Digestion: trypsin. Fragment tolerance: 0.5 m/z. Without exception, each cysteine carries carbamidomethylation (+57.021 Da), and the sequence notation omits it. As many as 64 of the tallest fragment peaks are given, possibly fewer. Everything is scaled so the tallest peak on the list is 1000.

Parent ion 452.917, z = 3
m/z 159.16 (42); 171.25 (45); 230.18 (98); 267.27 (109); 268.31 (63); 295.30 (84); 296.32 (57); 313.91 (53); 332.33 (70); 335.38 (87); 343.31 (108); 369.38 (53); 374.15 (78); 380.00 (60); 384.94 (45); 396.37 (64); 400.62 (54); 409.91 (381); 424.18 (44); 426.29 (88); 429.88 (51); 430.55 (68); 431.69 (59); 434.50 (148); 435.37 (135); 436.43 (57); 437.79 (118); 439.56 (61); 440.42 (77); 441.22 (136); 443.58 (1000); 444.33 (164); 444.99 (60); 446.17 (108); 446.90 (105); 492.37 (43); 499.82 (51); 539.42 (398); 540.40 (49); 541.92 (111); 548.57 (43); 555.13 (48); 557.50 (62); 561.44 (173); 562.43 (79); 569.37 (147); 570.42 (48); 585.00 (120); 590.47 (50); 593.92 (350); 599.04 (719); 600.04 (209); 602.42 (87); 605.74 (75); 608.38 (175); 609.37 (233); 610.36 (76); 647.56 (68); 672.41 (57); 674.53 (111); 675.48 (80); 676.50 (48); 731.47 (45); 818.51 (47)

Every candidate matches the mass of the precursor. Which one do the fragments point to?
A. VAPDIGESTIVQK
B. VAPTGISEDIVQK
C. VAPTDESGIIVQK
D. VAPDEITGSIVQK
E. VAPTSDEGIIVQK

VAPTGISEDIVQK, listed as B. Count the b and y ions that match: 6 for A, 11 for B, 6 for C, 4 for D and 6 for E.

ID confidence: 99%
Interpreted peaks: 171.25 = b2 | 374.15 = y3 | 409.91 = y7++ | 426.29 = b5 | 446.90 = prec-H2O+++ | 539.42 = b6 | 540.40 = b6 13C | 541.92 = b11++ | 585.00 = y11-H2O++ | 593.92 = y11++ | 602.42 = y5 | 608.38 = b7-H2O | 731.47 = y6 | 818.51 = y7